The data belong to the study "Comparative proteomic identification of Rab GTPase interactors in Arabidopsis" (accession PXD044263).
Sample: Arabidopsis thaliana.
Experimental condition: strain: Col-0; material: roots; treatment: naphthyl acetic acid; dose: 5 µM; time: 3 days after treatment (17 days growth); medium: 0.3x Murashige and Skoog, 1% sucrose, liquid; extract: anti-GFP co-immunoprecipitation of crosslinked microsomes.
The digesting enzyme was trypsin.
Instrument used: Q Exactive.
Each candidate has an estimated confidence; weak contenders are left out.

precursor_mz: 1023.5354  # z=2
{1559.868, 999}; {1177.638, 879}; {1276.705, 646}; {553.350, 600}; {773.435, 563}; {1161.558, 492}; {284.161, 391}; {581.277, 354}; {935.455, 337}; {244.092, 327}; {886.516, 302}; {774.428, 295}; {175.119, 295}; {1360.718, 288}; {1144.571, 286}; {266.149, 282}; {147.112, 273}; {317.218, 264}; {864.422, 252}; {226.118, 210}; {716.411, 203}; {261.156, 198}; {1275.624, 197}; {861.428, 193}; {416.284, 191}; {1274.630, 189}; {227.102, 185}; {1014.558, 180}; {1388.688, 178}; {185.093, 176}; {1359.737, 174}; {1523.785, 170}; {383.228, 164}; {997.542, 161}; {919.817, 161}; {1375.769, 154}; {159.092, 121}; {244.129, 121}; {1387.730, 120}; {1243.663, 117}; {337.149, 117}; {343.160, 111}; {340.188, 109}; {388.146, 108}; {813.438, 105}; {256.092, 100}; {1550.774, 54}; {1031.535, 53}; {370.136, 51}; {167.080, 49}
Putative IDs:
#1 VDQGSPSVVYQLGYHVGLK (high, 99%)
Mods: none | Precursor error: -0.9 ppm | Backbone bonds with an ion: 13 of 18 | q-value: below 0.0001 | Measured neutral mass: 2045.056 Da | Order not fixed by the main ion series: V1-Q3, G4-S5, P6-S7, G17-L18
Marked peaks: 147.112: y1; 317.218: y3; 416.284: y4; 553.350: y5; 716.411: y6; 773.435: y7; 886.516: y8; 1014.558: y9; 1177.638: y10; 1276.705: y11; 1375.769: y12; 1559.868: y14; 343.160: b3; 997.542: y9-NH3; 167.080: SP-H2O internal; 185.093: SP internal; 244.092: DQ internal; 266.149: PSV-H2O internal; 284.161: PSV internal; 383.228: PSVV internal; 388.146: DQGS internal